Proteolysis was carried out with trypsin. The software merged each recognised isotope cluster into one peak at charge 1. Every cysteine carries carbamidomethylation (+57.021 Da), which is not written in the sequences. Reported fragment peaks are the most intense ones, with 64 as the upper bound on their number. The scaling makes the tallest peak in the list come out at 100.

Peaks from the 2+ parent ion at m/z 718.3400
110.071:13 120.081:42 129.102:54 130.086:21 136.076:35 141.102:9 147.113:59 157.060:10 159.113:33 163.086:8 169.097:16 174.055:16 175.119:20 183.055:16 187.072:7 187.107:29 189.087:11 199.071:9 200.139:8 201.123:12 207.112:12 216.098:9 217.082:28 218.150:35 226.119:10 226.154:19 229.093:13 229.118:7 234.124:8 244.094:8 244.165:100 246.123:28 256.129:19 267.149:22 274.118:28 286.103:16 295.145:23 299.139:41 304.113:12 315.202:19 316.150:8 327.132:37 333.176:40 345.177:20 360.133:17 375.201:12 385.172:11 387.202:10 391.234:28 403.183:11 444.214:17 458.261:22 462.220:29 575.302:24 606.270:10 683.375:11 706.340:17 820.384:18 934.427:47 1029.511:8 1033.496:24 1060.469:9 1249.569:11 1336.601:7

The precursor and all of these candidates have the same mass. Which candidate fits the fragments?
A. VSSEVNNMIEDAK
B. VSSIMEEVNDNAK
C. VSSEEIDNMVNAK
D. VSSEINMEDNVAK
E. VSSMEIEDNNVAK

It is A, VSSEVNNMIEDAK. Counting the matched b and y ions gives 13 for A, 5 for B, 7 for C, 7 for D and 5 for E.

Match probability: 99%
Ion assignments: y1 (147.113) | y2 (218.150) | y3 (333.176) | y4 (462.220) | y5 (575.302) | y6 (706.340) | y7 (820.384) | y8 (934.427) | y9 (1033.496) | y11 (1249.569) | y12 (1336.601) | b2 (187.107) | b4 (403.183) | y1-H2O (129.102) | y1-NH3 (130.086) | y2-H2O (200.139) | y2-NH3 (201.123) | y3-NH3 (316.150) | b2-H2O (169.097) | b3-H2O (256.129) | b4-H2O (385.172) | a2 (159.113) | int. SSE-H2O (286.103) | int. SSE (304.113) | int. NNM (360.133)